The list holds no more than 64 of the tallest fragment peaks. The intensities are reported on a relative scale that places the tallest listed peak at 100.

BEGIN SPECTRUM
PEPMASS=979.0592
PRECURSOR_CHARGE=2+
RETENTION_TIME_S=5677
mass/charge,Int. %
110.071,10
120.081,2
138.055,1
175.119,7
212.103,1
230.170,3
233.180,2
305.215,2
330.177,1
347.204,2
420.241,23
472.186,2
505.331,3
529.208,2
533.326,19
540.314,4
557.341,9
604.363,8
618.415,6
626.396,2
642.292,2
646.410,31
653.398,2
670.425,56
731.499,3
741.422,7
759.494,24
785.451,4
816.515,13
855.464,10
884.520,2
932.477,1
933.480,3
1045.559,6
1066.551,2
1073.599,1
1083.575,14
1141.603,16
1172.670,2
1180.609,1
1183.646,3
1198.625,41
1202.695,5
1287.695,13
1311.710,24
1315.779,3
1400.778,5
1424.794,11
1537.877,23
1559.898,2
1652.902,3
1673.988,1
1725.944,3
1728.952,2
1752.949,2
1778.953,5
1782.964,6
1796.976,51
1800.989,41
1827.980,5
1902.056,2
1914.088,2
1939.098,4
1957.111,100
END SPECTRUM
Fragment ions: {"175.119": "y1", "305.215": "intact tag", "330.177": "y3-NH3", "347.204": "y3", "420.241": "b1", "472.186": "PC(+57.02)VD internal", "505.331": "a2", "533.326": "b2", "540.314": "y5-NH3", "557.341": "y5", "618.415": "a3", "646.410": "b3", "653.398": "y6-NH3", "670.425": "y6", "731.499": "a4", "759.494": "b4", "785.451": "y7", "816.515": "b5", "884.520": "y8", "1073.599": "b7", "1141.603": "y10", "1172.670": "b8", "1180.609": "y11-H2O", "1198.625": "y11", "1287.695": "b9", "1311.710": "y12", "1400.778": "b10", "1424.794": "y13", "1537.877": "y14", "1957.111": "p"}
Likeliest peptide: (+304.21)-DLLLGPC(+57.02)VDLPLTAR
Match confidence: 0.99
Mods: a TMTpro tag on the N-terminus and carbamidomethylation on C7; Elemental formula: C81[13C]7H150N20[15N]2O25S; Theoretical neutral mass: 1956.1039 Da; Intensity explained: 68%; Backbone bonds with an ion: 11 of 14; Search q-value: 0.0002; Source protein: Rho guanine nucleotide exchange factor 2 (Arhgef2, Q5FVC2); Residues: 668-682; Neutral mass: 1956.104 Da; Residues the ladder does not order: P6-C7, P11-L12, T13-A14

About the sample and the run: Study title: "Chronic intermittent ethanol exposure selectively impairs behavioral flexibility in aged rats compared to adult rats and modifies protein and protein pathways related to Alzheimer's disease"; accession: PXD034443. Sample organism: Rattus norvegicus. Sample conditions: material: hippocampus; time: aged (70 weeks old at start); tmt mix: ethanol gavage and water gavage rats; fraction: 8. Enzymatic digestion was performed using trypsin. Instrument used: Q Exactive HF.